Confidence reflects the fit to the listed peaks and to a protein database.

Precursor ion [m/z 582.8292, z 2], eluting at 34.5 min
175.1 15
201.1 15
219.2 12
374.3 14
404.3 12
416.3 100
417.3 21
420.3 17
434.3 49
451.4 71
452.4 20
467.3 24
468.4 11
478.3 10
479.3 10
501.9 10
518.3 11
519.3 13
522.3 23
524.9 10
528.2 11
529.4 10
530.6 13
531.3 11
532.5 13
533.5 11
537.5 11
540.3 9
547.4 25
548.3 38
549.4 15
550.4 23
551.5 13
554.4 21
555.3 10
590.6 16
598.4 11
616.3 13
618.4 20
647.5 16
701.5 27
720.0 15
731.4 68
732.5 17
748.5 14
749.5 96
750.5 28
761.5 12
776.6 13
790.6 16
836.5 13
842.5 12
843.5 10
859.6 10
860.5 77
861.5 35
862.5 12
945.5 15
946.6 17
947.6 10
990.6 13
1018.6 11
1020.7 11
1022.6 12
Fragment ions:
mz,ion
416.3,y3
749.5,b4
731.4,y6
434.3,b1
750.5,b4+i
547.4,b2
417.3,y3+i
618.4,y5
732.5,y6+i
175.1,y1
616.3,b3-H2O
990.6,b6
519.3,a2
531.3,y4
Sequence: (itraq8)-ELSDLQR (uncertain) or (itraq8)-EISDIQR (uncertain)
The I/L forms fit the peaks equally well.
Precursor neutral mass: 1163.644 Da

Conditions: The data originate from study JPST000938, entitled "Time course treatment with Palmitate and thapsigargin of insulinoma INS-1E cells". Sample origin: Rattus rattus. The sample: material: INS-1E insulinoma cells; strain: INS-1E. Peptides were produced with trypsin as the protease. Instrument: LTQ Orbitrap Velos, CID. Fragment masses are of low resolution, good to about 0.5 m/z.